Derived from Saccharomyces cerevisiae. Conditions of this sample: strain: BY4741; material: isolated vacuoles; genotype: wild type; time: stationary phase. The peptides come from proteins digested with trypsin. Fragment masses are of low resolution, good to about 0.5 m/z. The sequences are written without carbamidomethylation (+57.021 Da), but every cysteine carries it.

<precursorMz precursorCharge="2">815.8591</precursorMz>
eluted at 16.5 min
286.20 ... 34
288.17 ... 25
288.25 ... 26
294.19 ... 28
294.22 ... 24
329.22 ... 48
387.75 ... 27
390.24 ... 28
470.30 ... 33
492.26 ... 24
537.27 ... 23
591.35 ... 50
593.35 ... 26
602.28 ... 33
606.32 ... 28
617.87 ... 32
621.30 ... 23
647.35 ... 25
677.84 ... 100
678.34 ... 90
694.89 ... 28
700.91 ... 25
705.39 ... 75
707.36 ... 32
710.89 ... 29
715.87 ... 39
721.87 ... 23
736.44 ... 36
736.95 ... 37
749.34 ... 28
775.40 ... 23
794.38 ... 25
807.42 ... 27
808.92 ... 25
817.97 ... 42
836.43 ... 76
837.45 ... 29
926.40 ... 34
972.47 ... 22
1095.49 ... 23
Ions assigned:
* 677.84 = y11++
* 836.43 = y7
* 705.39 = y6
* 591.35 = y5
* 926.40 = b7
* 837.45 = y7 iso1
* 390.24 = b3
* 288.25 = y2
* 537.27 = b4
* 621.30 = y10++
Candidate sequences:
1) EFLM[Oxidation]EEMNSTDLR | very strong, 99%
Calculated monoisotopic mass: 1629.7015 Da; Precursor mass error: +1.3 ppm; Backbone bonds with an ion: 7 of 12; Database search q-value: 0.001; Protein match: Serine/threonine-protein kinase VPS15 (VPS15, P22219); Location: 259-271; Protein's organism: Saccharomyces cerevisiae; Neutral mass: 1629.704 Da